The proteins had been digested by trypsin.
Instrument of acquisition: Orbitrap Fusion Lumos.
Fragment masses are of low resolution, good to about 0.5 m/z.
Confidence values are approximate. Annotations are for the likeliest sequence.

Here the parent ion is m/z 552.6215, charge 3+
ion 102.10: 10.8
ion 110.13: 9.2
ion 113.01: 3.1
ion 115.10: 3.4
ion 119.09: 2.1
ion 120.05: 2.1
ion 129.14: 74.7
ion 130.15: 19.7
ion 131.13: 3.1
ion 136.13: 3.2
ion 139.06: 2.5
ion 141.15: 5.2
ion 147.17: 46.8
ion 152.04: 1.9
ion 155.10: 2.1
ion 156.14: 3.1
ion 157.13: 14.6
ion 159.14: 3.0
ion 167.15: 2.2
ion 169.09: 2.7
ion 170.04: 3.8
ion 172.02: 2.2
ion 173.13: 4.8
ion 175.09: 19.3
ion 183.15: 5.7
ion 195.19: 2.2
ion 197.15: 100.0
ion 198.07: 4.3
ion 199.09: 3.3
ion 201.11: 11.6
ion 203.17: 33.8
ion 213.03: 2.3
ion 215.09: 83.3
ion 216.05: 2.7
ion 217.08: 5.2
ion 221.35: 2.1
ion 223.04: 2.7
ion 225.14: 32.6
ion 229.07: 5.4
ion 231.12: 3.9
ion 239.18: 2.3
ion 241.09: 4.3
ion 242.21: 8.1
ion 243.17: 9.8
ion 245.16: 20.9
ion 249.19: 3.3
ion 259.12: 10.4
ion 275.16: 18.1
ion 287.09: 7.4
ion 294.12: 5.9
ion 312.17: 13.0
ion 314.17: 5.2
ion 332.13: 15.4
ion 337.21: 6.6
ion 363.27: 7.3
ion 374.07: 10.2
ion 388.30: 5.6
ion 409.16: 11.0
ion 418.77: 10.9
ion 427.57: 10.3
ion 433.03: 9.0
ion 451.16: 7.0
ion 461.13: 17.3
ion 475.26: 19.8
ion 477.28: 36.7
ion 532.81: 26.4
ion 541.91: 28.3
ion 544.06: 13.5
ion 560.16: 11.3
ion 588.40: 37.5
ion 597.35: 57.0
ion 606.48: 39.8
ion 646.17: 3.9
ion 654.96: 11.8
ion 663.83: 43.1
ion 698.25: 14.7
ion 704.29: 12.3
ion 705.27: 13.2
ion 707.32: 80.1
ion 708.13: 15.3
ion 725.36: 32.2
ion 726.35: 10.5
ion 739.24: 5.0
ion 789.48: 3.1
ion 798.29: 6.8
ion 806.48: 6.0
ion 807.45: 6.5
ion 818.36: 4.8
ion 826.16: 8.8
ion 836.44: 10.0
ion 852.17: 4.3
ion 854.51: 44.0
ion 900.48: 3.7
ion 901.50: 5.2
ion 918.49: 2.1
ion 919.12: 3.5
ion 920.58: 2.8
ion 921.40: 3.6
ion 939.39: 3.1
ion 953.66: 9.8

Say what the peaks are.
y1 at 147.17, y2 at 275.16, y3 at 388.30, y4 at 475.26, y5 at 588.40, y6 at 725.36, y7 at 854.51, y8 at 953.66, y8 2+ at 477.28, y9 2+ at 541.91, y10 2+ at 606.48, y11 2+ at 663.83, y12 2+ at 707.32, b2 at 243.17, y1-H2O at 129.14, y7-H2O at 836.44, y7-H2O 2+ at 418.77, y9-H2O 2+ at 532.81, y11-H2O 2+ at 654.96, b2-H2O at 225.14, b3-H2O at 312.17, a1 at 102.10, a2 at 215.09, imm H at 110.13, y6 iso1 at 726.35

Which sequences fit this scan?
ELSDEEVEHLSLKK - 0.99

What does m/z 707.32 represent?
The ion observed at m/z 707.32 is y12 2+. It represents the last 12 residues (SDEEVEHLSLKK), charge 2+.

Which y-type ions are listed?
y1, y2, y3, y4, y5, y6, y7, y8, y9, y10, y11 and y12.